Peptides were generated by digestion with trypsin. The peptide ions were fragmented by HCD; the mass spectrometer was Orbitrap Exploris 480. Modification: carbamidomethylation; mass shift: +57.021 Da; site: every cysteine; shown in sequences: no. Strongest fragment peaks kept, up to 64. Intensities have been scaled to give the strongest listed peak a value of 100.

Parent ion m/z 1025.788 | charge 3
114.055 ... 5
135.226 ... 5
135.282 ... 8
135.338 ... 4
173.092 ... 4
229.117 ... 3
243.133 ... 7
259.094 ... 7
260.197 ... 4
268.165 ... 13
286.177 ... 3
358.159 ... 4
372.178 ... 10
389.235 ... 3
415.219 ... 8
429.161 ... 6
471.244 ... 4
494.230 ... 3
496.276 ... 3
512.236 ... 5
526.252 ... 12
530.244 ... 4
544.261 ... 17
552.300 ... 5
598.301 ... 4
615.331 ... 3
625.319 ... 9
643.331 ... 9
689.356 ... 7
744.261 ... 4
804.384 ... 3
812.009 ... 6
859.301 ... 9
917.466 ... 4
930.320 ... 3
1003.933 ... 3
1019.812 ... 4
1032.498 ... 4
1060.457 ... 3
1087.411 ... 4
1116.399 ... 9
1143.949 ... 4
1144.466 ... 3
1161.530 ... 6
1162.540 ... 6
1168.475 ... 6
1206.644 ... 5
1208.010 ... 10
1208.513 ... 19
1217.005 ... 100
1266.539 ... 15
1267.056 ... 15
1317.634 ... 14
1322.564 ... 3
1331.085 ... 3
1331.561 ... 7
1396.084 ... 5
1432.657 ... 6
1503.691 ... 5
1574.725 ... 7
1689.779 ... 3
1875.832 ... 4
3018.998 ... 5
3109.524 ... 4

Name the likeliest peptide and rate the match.
ATIEEVPSEDEGEDAADGVEDLDHYELK (very high)

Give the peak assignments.
173.092 b2, 229.117 EV internal, 243.133 IE internal, 259.094 EE internal, 260.197 y2, 268.165 b3-H2O, 286.177 b3, 358.159 EEV internal, 372.178 IEE internal, 389.235 y3, 415.219 b4, 429.161 PSED internal, 471.244 IEEV internal, 526.252 b5-H2O, 544.261 b5, 552.300 y4, 615.331 a6, 625.319 b6-H2O, 643.331 b6, 689.356 y5, 804.384 y6, 917.466 y7, 1032.498 y8, 1060.457 y19++, 1161.530 y9, 1162.540 y9 iso1, 1168.475 y21++, 1208.010 y22-H2O++, 1208.513 y22-NH3++, 1217.005 y22++, 1266.539 y23++, 1317.634 y11, 1322.564 y24-NH3++, 1331.085 y24++, 1432.657 y12, 1503.691 y13, 1574.725 y14, 1689.779 y15, 1875.832 y17

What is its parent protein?
Expressed sequence AA414768 (AA414768, A0ABJ3HP67), residues 130 to 157.

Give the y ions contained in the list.
y2, y3, y4, y5, y6, y7, y8, y9, y11, y12, y13, y14, y15, y17, y19, y21, y22, y23 and y24.

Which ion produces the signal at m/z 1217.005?
You are looking at y22++ at m/z 1217.005, which corresponds to the last 22 residues (PSEDEGEDAADGVEDLDHYELK), charge 2+.